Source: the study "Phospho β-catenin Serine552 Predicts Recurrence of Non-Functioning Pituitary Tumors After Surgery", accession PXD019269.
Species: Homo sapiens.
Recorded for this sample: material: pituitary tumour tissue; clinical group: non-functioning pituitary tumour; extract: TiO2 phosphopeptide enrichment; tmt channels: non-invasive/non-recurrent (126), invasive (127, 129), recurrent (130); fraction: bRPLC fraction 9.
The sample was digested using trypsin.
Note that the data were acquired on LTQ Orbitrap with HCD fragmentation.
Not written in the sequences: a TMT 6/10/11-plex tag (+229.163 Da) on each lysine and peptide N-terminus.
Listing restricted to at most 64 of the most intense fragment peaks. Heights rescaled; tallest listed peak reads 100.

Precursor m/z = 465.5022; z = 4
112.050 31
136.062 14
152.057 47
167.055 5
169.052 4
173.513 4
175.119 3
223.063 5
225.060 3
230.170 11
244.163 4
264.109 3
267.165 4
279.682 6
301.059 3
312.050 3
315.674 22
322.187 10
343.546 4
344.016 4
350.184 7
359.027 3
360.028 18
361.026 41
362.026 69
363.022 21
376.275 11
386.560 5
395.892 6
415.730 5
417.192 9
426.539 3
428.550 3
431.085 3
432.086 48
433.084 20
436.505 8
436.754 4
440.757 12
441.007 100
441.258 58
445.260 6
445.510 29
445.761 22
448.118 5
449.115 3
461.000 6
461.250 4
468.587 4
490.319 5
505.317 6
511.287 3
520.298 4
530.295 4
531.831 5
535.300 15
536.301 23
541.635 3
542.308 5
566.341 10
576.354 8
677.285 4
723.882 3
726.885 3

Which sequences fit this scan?
1. REDS(ph)KEAEK	high

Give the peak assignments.
376.28 y_1 +K, 505.32 y_2 +E, 576.35 y_3 +A, 531.83 y_5^2 +KE, 315.67 b_3^2 +RED, 428.55 b_6^3 +S(ph)KE, 566.34 y_6-98^2, 350.18 b_4-98^2, 441.01 precursor-98^4, 461.00 precursor-18^4, 461.25 precursor-17^4, 230.17 cleaved tag, 441.26 precursor-98^4 isotope

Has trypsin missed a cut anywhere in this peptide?
2 missed, following R1 and K5.

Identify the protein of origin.
Chromogranin-A (CHGA, P10645), residues 133 to 141.

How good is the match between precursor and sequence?
Theory gives m/z 465.5024; the error is then -0.5 ppm.